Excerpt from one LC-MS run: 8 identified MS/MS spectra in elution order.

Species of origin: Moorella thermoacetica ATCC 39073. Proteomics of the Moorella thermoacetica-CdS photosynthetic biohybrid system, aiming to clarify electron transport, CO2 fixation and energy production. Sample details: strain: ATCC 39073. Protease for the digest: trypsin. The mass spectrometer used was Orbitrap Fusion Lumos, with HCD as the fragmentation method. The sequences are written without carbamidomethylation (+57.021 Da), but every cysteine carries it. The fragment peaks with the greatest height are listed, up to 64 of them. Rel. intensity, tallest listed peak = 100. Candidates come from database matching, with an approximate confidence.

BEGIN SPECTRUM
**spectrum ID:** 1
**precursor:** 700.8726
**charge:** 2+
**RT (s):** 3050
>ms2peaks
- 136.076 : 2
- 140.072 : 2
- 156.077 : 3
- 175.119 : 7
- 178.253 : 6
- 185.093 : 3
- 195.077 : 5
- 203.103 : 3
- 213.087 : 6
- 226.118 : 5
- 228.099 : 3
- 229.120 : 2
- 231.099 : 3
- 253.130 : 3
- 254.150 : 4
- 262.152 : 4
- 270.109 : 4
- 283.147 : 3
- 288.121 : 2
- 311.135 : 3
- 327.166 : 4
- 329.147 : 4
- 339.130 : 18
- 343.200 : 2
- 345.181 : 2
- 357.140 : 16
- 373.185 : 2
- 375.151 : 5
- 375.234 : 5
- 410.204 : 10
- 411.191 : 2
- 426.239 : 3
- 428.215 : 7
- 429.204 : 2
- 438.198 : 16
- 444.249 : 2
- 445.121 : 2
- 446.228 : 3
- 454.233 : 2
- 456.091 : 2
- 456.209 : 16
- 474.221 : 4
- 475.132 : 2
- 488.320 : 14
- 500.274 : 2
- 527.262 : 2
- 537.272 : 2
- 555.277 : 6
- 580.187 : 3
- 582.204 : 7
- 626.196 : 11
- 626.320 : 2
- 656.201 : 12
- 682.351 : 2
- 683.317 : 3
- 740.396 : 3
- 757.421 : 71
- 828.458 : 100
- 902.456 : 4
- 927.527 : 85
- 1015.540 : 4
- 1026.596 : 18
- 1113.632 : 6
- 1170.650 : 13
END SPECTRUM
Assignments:
| m/z | ion |
|---|---|
| 175.119 | y1 +R |
| 262.152 | y2 +S |
| 375.234 | y3 +I |
| 488.320 | y4 +I |
| 757.421 | y7 +GPD |
| 828.458 | y8 +A |
| 927.527 | y9 +V |
| 1026.596 | y10 +V |
| 1113.632 | y11 +S |
| 1170.650 | y12 +G |
| 231.099 | b2 +ET |
| 288.121 | b3 +G |
| 375.151 | b4 +S |
| 474.221 | b5 +V |
| 740.396 | y7-NH3 |
| 213.087 | b2-H2O |
| 270.109 | b3-H2O |
| 357.140 | b4-H2O |
| 456.209 | b5-H2O |
| 555.277 | b6-H2O |
| 626.320 | b7-H2O |
| 203.103 | a2 |
| 446.228 | a5 |
| 226.118 | int AGP |
| 229.120 | int DI |
| 343.200 | int GSVV |
Match: ETGSVVAGPDIISR 99%
Modifications: none
Backbone bonds with an ion: 10 of 13

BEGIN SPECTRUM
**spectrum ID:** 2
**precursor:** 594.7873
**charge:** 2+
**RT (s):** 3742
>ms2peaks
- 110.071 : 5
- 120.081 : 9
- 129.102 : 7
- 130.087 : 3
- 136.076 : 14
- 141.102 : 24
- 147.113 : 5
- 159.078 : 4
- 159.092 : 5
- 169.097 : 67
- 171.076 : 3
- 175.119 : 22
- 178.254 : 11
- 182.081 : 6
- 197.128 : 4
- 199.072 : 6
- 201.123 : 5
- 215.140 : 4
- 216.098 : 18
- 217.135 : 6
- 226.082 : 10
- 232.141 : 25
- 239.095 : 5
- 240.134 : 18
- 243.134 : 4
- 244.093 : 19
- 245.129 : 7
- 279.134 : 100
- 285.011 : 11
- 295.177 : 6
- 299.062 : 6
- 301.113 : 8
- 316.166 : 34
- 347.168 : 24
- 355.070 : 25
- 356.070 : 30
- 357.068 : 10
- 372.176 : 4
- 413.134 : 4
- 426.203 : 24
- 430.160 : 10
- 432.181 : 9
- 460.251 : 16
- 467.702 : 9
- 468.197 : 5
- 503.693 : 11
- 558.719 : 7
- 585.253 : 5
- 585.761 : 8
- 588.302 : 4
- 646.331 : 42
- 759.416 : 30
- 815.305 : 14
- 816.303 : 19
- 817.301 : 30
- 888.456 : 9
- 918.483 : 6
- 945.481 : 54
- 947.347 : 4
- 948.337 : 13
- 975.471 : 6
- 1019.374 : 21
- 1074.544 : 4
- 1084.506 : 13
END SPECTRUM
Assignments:
| m/z | ion |
|---|---|
| 175.119 | y1 +R |
| 232.141 | y2 +G |
| 347.168 | y3 +D |
| 460.251 | y4 +L |
| 646.331 | y5 +W |
| 759.416 | y6 +I |
| 888.456 | y7 +E |
| 945.481 | y8 +G |
| 244.093 | b2 +NE |
| 301.113 | b3 +G |
| 430.160 | b4 +E |
| 226.082 | b2-H2O |
| 413.134 | b4-NH3 |
| 216.098 | a2 |
| 159.092 | Imm-W |
Match: NEGEIWLDGR 99%
Modifications: none
Backbone bonds with an ion: 8 of 9

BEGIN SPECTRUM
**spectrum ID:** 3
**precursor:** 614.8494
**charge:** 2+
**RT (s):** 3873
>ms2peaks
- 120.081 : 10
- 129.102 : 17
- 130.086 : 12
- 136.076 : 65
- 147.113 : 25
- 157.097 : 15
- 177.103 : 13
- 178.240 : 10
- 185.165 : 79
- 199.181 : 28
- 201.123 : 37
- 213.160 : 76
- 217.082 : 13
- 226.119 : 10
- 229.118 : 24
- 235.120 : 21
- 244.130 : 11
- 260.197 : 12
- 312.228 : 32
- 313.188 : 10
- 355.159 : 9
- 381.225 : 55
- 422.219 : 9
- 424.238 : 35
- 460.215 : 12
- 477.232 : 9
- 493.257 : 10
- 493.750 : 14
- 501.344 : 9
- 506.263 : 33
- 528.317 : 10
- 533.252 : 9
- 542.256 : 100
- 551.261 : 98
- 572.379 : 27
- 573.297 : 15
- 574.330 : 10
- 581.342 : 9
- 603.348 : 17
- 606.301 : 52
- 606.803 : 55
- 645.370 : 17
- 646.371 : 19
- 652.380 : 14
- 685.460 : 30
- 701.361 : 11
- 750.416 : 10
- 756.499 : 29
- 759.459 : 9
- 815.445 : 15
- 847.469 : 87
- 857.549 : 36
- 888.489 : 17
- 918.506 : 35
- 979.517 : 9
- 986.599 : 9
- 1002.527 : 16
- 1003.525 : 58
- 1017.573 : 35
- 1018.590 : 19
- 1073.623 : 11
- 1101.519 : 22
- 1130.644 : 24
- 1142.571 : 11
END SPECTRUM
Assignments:
| m/z | ion |
|---|---|
| 574.330 | y5 |
| 645.370 | y6 +A |
| 1002.527 | y9 +DEL |
| 493.257 | y9-NH3++ |
| 199.181 | a2 |
Match: IIDELAAQISR 90%
Modifications: none
Backbone bonds with an ion: 3 of 10
Another precursor seems to contribute: VGSETALAQIIK (2+, m/z 615.36): y1 147.113, b2 157.097, b3 244.130, y2 260.197, y5 572.379, y6 685.460, y7 756.499, y8 857.549, y10 1073.623, y11 1130.644

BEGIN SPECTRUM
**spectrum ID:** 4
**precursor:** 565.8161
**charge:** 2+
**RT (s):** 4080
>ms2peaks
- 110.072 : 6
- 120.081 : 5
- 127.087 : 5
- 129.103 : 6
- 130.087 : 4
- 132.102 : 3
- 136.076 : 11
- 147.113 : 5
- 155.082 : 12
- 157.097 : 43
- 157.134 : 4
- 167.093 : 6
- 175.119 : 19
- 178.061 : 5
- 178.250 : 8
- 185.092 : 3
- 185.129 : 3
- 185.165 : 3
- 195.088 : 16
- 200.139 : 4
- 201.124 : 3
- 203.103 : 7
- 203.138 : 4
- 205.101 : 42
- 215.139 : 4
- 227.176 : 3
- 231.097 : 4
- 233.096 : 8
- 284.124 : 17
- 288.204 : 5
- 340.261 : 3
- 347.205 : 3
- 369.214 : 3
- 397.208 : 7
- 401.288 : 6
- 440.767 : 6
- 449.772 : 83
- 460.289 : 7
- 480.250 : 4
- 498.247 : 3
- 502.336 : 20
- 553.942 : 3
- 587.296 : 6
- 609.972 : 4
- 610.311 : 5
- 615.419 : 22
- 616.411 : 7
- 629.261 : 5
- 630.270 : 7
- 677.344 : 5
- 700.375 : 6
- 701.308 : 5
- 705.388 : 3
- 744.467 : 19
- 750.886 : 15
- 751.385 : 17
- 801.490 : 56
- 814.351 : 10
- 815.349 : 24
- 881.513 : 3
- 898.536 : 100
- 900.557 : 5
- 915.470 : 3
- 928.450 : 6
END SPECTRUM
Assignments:
| m/z | ion |
|---|---|
| 175.119 | y1 +R |
| 288.204 | y2 +L |
| 401.288 | y3 +I |
| 502.336 | y4 +T |
| 615.419 | y5 +L |
| 744.467 | y6 +E |
| 801.490 | y7 +G |
| 898.536 | y8 +P |
| 449.772 | y8++ |
| 233.096 | b2 +TM |
| 881.513 | y8-NH3 |
| 440.767 | y8-H2O++ |
| 205.101 | a2 |
| 127.087 | int PG-CO |
| 155.082 | int PG |
| 215.139 | int LT |
| 227.176 | int IL |
| 284.124 | int PGE |
| 397.208 | int PGEL |
Match: TMPGELTILR 99%
Modifications: none
Backbone bonds with an ion: 8 of 9

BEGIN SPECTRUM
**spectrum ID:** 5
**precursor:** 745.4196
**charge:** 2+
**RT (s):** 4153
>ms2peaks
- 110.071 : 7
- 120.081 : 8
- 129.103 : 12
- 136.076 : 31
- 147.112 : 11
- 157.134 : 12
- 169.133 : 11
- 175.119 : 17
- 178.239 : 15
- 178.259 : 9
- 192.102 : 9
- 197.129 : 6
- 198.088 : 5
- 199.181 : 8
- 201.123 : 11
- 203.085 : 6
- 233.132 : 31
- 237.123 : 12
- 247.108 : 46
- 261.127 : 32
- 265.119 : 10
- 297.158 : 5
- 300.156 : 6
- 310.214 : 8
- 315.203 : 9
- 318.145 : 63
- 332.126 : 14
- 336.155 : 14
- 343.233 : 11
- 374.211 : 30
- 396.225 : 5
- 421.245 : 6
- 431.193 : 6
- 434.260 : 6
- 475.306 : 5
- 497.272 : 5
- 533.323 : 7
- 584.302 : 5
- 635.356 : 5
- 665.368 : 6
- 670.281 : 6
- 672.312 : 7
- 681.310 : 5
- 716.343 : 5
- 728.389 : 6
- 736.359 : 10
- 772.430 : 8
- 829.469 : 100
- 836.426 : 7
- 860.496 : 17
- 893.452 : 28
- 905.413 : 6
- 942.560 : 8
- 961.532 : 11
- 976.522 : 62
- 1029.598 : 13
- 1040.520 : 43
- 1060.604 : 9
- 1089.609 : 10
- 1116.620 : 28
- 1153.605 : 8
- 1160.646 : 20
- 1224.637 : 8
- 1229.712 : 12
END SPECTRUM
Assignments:
| m/z | ion |
|---|---|
| 147.112 | y1 +K |
| 434.260 | y4 +TSV |
| 533.323 | y5 +V |
| 829.469 | y9 |
| 942.560 | y10 +L |
| 1029.598 | y11 +S |
| 1116.620 | y12 +S |
| 1229.712 | y13 +L |
| 261.127 | b2 +M[Oxidation]L |
| 374.211 | b3 +L |
| 129.103 | y1-H2O |
| 315.203 | y3-H2O |
| 197.129 | b2-CH4SO |
| 310.214 | b3-CH4SO |
| 233.132 | a2 |
| 297.158 | int PGAA |
| 396.225 | int PGAAV |
| 497.272 | int PGAAVT |
Match: M[Oxidation]LLSSLPGAAVTSVK 99%
Modifications: oxidation on M1
Backbone bonds with an ion: 8 of 14
Another precursor seems to contribute: YTAIFGSNIM[Oxidation]VTR (2+, m/z 744.88): y1 175.119, b2 265.119, b3 336.155, y5 635.356, y7 836.426, y8 893.452, y9 1040.520, y10 1153.605, y11 1224.637

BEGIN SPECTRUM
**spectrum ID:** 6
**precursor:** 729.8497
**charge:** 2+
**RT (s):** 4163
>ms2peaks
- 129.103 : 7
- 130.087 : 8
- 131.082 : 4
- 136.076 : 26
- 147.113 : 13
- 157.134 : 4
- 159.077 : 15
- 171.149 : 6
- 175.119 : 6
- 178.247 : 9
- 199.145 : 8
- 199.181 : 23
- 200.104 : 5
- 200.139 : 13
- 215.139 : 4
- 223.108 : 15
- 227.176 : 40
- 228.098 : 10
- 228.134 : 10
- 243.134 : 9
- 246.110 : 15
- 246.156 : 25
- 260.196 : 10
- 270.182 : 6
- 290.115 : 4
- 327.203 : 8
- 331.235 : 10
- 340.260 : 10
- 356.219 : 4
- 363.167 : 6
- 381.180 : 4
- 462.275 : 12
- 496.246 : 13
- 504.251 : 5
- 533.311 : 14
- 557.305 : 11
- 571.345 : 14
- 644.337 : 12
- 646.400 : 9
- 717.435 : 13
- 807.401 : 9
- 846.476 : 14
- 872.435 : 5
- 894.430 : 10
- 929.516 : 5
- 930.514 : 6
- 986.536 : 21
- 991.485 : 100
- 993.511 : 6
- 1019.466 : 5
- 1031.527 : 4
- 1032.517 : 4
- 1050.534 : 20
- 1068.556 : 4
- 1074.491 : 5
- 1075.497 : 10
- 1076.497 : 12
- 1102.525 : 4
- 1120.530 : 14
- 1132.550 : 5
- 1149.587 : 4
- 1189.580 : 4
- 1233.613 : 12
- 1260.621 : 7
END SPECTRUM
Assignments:
| m/z | ion |
|---|---|
| 147.113 | y1 +K |
| 260.196 | y2 +I |
| 331.235 | y3 +A |
| 462.275 | y4 +M |
| 533.311 | y5 +A |
| 646.400 | y6 +L |
| 717.435 | y7 +A |
| 846.476 | y8 +E |
| 993.511 | y9 +M[Oxidation] |
| 1050.534 | y10 +G |
| 159.077 | b2 +TG |
| 246.110 | b3 +S |
| 129.103 | y1-H2O |
| 130.087 | y1-NH3 |
| 929.516 | y9-CH4SO |
| 986.536 | y10-CH4SO |
| 1032.517 | y10-H2O |
| 228.098 | b3-H2O |
| 131.082 | a2 |
| 136.076 | Imm-Y |
| 930.514 | y9-CH4SO iso1 |
Match: TGSYGM[Oxidation]EALAMAIK 99%
Modifications: oxidation on M6
Backbone bonds with an ion: 12 of 13
Another precursor seems to contribute: LLLEPSYSPVDAR (2+, m/z 730.39): y1 175.119, b2 227.176, y2 246.156, b3 340.260, y5 557.305, y6 644.337, y7 807.401, y8 894.430, y9 991.485, y10 1120.530, y11 1233.613

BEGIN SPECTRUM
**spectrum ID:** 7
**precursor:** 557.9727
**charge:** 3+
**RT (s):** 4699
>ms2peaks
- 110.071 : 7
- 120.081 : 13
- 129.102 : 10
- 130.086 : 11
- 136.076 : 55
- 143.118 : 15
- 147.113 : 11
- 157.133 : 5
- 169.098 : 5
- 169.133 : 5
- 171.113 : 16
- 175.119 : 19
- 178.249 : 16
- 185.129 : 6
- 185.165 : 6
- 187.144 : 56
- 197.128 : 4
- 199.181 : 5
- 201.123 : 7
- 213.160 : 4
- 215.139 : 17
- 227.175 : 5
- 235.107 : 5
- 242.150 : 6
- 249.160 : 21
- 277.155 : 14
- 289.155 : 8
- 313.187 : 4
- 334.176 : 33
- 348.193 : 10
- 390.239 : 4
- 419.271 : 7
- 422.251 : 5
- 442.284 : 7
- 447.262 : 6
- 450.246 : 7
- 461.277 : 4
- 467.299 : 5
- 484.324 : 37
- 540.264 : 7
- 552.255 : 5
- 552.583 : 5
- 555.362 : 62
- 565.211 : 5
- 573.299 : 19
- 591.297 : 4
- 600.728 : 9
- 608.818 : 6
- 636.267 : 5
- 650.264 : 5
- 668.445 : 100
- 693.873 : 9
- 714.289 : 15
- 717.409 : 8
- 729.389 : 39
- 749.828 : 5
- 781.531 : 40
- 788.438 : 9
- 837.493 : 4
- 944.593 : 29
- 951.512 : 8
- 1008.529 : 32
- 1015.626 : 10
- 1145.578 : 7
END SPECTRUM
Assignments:
| m/z | ion |
|---|---|
| 175.119 | y1 +R |
| 717.409 | y6 |
| 788.438 | y7 +A |
| 951.512 | y8 +Y |
| 1008.529 | y9 +G |
| 1145.578 | y10 +H |
| 573.299 | y10++ |
| 608.818 | y11++ +A |
| 693.873 | y13++ +GI |
| 729.389 | y14++ +A |
| 215.139 | b2 +TL |
| 197.128 | b2-H2O |
| 187.144 | a2 |
| 242.150 | int LAG |
| 313.187 | int AGIA |
| 110.071 | Imm-H |
| 136.076 | Imm-Y |
Match: TLAGIAHGYAANLIMR 99%
Modifications: none
Backbone bonds with an ion: 9 of 15
Another precursor seems to contribute: VAYLLAPIVR (2+, m/z 557.85): b2 171.113, b3 334.176, b4 447.262, y4 484.324, y5 555.362, y6 668.445, y7 781.531, y8 944.593, y9 1015.626

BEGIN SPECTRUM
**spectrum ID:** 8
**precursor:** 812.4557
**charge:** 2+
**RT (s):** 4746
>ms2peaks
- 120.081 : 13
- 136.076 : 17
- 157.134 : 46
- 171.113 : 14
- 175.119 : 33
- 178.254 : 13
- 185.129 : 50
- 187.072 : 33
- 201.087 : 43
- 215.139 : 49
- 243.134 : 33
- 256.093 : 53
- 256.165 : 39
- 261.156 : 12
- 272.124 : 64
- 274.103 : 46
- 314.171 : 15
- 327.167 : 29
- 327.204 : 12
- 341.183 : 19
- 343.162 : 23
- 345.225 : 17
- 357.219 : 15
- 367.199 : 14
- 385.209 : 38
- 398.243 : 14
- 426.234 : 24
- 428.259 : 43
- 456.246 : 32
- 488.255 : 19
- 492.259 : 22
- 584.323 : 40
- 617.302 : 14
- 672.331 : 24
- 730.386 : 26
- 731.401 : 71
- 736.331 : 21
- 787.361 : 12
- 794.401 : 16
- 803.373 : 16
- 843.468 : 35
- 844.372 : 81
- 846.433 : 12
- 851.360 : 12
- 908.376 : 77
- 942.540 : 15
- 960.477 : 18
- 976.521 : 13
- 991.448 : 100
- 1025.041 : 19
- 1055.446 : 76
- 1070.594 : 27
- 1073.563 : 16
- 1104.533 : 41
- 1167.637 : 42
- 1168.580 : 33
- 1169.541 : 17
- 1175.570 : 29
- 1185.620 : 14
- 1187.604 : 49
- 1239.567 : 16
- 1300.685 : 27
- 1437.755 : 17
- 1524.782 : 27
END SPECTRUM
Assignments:
| m/z | ion |
|---|---|
| 261.156 | y2 +NK |
| 1070.594 | y10 |
| 1167.637 | y11 +P |
| 584.323 | y11++ |
| 243.134 | b2 +EI |
| 215.139 | a2 |
Match: EILTPPDTVANVLNK 90%
Modifications: none
Backbone bonds with an ion: 4 of 14
Another precursor seems to contribute: ADSLPTGAVVSHINLNDGTVEGLR (3+, m/z 812.42): y1 175.119, b2 187.072, b3 274.103, y3 345.225, y7 731.401, y8 846.433, y9 960.477, y10 1073.563, y11 1187.604, y12 1300.685, y13 1437.755, y14 1524.782